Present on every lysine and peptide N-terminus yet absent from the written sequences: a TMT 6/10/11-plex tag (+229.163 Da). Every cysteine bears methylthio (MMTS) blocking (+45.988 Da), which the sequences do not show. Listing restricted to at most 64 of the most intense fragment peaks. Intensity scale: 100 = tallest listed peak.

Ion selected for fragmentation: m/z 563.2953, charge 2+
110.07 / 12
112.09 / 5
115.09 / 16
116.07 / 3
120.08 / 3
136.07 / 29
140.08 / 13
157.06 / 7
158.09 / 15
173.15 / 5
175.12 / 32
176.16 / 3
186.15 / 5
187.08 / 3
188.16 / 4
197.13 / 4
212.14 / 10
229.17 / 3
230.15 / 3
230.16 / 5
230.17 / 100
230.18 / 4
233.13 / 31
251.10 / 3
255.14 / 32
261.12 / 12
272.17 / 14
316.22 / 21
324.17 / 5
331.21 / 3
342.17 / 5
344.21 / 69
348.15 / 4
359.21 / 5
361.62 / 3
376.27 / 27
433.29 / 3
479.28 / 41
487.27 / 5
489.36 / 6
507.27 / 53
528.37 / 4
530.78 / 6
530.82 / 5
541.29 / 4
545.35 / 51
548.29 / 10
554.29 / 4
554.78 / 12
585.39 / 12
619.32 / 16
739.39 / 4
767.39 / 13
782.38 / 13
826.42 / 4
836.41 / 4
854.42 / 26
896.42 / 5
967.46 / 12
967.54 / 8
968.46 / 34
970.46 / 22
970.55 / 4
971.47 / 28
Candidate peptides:
1. NYPYSPR, 99%
Formula: C49[13C]4H77N12[15N]O14
Monoisotopic mass: 1124.5817 Da
Bond coverage: 5 of 6
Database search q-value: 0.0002
Neutral mass: 1124.576 Da
Order taken from the database: P3-Y4
Peak annotations:
110.07 / 12 (unassigned)
112.09 / 5 (immonium R-NH3)
115.09 / 16 (unassigned)
116.07 / 3 (unassigned)
120.08 / 3 (unassigned)
136.07 / 29 (immonium Y)
140.08 / 13 (unassigned)
157.06 / 7 (unassigned)
158.09 / 15 (y1-NH3)
173.15 / 5 (unassigned)
175.12 / 32 (y1)
176.16 / 3 (unassigned)
186.15 / 5 (unassigned)
187.08 / 3 (unassigned)
188.16 / 4 (unassigned)
197.13 / 4 (unassigned)
212.14 / 10 (unassigned)
229.17 / 3 (unassigned)
230.15 / 3 (unassigned)
230.16 / 5 (unassigned)
230.17 / 100 (tag ion)
230.18 / 4 (unassigned)
233.13 / 31 (int YP-CO)
251.10 / 3 (int YS)
255.14 / 32 (y2-NH3)
261.12 / 12 (int YP)
272.17 / 14 (y2)
316.22 / 21 (a1)
324.17 / 5 (unassigned)
331.21 / 3 (unassigned)
342.17 / 5 (y3-NH3)
344.21 / 69 (b1)
348.15 / 4 (int PYS)
359.21 / 5 (unassigned)
361.62 / 3 (unassigned)
376.27 / 27 (unassigned)
433.29 / 3 (unassigned)
479.28 / 41 (a2)
487.27 / 5 (unassigned)
489.36 / 6 (unassigned)
507.27 / 53 (b2)
528.37 / 4 (unassigned)
530.78 / 6 (unassigned)
530.82 / 5 (unassigned)
541.29 / 4 (unassigned)
545.35 / 51 (unassigned)
548.29 / 10 (unassigned)
554.29 / 4 (parent-H2O²⁺)
554.78 / 12 (parent-NH3²⁺)
585.39 / 12 (unassigned)
619.32 / 16 (y5)
739.39 / 4 (a4)
767.39 / 13 (b4)
782.38 / 13 (y6)
826.42 / 4 (a5)
836.41 / 4 (b5-H2O)
854.42 / 26 (b5)
896.42 / 5 (unassigned)
967.46 / 12 (unassigned)
967.54 / 8 (unassigned)
968.46 / 34 (unassigned)
970.46 / 22 (unassigned)
970.55 / 4 (unassigned)
971.47 / 28 (unassigned)

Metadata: The study covers Mus musculus and Rattus norvegicus. Digestion protease: trypsin. Run on Q Exactive HF.